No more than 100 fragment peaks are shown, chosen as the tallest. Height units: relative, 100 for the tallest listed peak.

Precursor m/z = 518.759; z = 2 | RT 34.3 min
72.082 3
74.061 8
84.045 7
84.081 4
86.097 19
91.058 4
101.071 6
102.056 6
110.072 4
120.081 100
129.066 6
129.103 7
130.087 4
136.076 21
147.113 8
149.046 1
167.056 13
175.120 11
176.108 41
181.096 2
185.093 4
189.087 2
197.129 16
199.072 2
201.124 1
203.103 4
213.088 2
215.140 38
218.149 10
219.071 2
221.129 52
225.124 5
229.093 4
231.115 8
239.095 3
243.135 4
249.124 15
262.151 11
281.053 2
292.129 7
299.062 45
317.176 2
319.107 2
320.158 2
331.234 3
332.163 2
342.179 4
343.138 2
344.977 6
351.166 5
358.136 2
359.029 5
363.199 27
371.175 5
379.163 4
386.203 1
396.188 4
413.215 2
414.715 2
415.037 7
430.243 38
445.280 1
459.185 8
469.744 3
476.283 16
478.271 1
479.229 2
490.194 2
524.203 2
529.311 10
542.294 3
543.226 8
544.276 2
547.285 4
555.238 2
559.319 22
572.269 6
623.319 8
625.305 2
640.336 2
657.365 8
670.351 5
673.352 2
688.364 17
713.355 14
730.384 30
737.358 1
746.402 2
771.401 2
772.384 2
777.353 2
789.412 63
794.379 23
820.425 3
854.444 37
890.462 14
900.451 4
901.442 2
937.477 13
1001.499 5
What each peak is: [(74.06, "Imm-T"), (84.05, "Imm-E-18"), (86.10, "Imm-L/I"), (102.06, "a1"), (175.12, "y1"), (215.14, "a2"), (225.12, "b2-18"), (243.14, "b2"), (262.15, "y2"), (363.20, "y3"), (396.19, "b4-18"), (476.28, "y4"), (543.23, "b5-18"), (559.32, "y5-64"), (623.32, "y5"), (730.38, "y7-64"), (737.36, "y6"), (777.35, "y7-17"), (794.38, "y7")]
Peptide call: EIGNM[+15.9949]ITSR - almost certain
PTMs: oxidation on M5 | Molecular formula: C41H73N13O16S | Calculated mass: 1035.5019 Da | Intensity explained: 25% | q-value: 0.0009 | Protein match: Actin-binding protein IPP (IPP, Q9Y573) | Residues: 568-576 | Taxon: Homo sapiens | Precursor neutral mass: 1035.503 Da | Stretches of unproven order: E1-I2

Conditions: Derived from Homo sapiens. Tissue or cell lysis in CHAPS buffer, MHC I immunoprecipitation with W6/32 antibody beads, acid elution, C18 stage-tip peptide isolation; nanoLC-MS/MS on Orbitrap (Q Exactive HF / HF-X), positive mode, data-dependent acquisition. Recorded for this sample: extract: MHC class I immunoprecipitated peptides. The samples were not digested with a protease.